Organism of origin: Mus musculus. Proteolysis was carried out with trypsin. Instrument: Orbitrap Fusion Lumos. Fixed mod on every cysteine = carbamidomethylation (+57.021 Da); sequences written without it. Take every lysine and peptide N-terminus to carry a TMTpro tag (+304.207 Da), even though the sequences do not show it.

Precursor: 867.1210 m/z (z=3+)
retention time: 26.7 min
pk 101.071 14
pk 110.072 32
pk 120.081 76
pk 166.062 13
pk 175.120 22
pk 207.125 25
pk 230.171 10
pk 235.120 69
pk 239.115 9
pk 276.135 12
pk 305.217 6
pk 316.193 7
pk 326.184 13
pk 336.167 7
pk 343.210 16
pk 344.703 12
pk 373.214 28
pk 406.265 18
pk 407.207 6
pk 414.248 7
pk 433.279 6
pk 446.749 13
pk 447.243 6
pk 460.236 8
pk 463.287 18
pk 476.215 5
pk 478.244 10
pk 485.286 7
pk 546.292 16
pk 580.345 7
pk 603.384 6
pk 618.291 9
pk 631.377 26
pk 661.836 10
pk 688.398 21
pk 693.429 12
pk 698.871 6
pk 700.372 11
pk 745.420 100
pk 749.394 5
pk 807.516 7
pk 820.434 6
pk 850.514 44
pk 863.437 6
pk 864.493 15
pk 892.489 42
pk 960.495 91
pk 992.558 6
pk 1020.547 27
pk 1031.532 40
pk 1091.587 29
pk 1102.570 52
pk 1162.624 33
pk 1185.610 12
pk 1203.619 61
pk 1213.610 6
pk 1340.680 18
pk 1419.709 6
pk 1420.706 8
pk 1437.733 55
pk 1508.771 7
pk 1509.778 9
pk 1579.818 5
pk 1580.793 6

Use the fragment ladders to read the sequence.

Precursor: m/z 867.1210; charge: 3+; neutral mass: 2598.341 Da.

In the y series, reading runs from the C-terminus and begins at water plus a proton (19.018):
y1 175.120: +156.102 = R
y3 343.210: +168.090 = possibly A + P (order not shown)
y4 414.248: +71.038 = A
y5 485.286: +71.038 = A
y7 700.372: +215.086 = possibly N + T, or Q + S (order not shown)
y8 863.437: +163.065 = Y
y9 960.495: +97.058 = P
y10 1031.532: +71.037 = A
y11 1102.570: +71.038 = A
y12 1203.619: +101.049 = T
y13 1340.680: +137.061 = H
y14 1437.733: +97.053 = P
y15 1508.771: +71.038 = A
y16 1579.818: +71.047 = A
Subtract the last y ion from the whole peptide (MH+): 1019.53 = a gap of unknown composition

b ions read from the N-terminal end; the starting point is a proton (1.007):
b1 406.265: +405.258 = T with the terminal +304.21
b2 463.287: +57.022 = G
b4 631.377: +168.090 = possibly A + P (order not shown)
b5 688.398: +57.021 = G
b6 745.420: +57.022 = G
b7 892.489: +147.069 = F
b8 1020.547: +128.058 = Q
b9 1091.587: +71.040 = A
b10 1162.624: +71.037 = A

Sequence with mass gaps: TG[gap 168.090]GGFQAAPHTAAPY[gap 215.086]AA[gap 168.090]R.

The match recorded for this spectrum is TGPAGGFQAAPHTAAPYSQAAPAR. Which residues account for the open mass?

168.090: PA, 168.090 by calculation
215.086: SQ, 215.091 by calculation
168.090: PA, 168.090 by calculation
Peptide mass: 2598.326 Da (calculated).

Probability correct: 99%
Annotation: 175.120: y1 | 343.210: y3 | 414.248: y4 | 485.286: y5 | 700.372: y7 | 863.437: y8 | 960.495: y9 | 1031.532: y10 | 1102.570: y11 | 1203.619: y12 | 1340.680: y13 | 1437.733: y14 | 1508.771: y15 | 1579.818: y16 | 406.265: b1 | 463.287: b2 | 631.377: b4 | 688.398: b5 | 745.420: b6 | 892.489: b7 | 1020.547: b8 | 1091.587: b9 | 1162.624: b10 | 698.871: b12 2+ | 749.394: b13 2+ | 820.434: b15 2+ | 326.184: y3-NH3 | 1185.610: y12-H2O | 661.836: y13-H2O 2+ | 1419.709: y14-H2O | 1420.706: y14-NH3 | 603.384: a4 | 864.493: a7 | 992.558: a8 | 207.125: internal PH-CO | 235.120: internal PH | 239.115: internal HT | 276.135: internal FQ | 336.167: internal PHT | 407.207: internal APHT | 476.215: internal PYSQ | 478.244: internal PHTAA | 618.291: internal PYSQAA | 101.071: immonium Q | 110.072: immonium H | 120.081: immonium F | 305.217: whole tag | 1509.778: y15 M+1